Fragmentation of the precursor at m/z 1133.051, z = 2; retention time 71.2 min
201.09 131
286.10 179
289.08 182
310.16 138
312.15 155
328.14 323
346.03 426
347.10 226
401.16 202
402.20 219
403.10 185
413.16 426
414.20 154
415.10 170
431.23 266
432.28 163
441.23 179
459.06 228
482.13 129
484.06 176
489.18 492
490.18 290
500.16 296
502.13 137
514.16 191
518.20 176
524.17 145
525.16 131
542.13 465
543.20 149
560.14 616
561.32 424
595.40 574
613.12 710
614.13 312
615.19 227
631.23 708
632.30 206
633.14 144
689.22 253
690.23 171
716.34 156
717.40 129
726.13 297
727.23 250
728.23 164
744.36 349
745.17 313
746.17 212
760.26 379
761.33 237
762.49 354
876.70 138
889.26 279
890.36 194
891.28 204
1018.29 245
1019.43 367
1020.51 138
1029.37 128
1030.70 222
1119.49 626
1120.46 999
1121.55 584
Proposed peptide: ETDITALMTAVTEEAEASLNR [0.99]
Modified residues: none
Calculated monoisotopic mass: 2264.0842 Da
Share of listed intensity explained: 41%
Bond coverage: 12 of 20
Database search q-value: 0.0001
Source protein: Protein YloV (yloV, O34751)
Protein positions: 151-171
Interpreted peaks: y2 (289.08), b3 (346.03), y3 (402.20), b4 (459.06), y4 (489.18), b5-H2O (542.13), b5 or y5 (560.14), b6-H2O (613.12), b6-H2O iso1 (614.13), b6 (631.23), b6 iso1 (632.30), y6 (689.22), a7 (716.34), b7 (744.36), y7 (760.26), y7 iso1 (761.33), y8 (889.26), y8 iso1 (890.36), y9 (1018.29), b10-H2O (1029.37), y10 (1119.49)

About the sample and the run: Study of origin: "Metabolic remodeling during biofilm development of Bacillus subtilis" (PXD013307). Species sampled: Bacillus subtilis subsp. subtilis NCIB 3610 = ATCC 6051 = DSM 10. Recorded for this sample: strain: NCIB 3610; material: pellicle biofilm cells; time: 28 h. Enzyme: trypsin. Fragment ions were generated by HCD. MS2 resolution: low (0.5 m/z tolerance).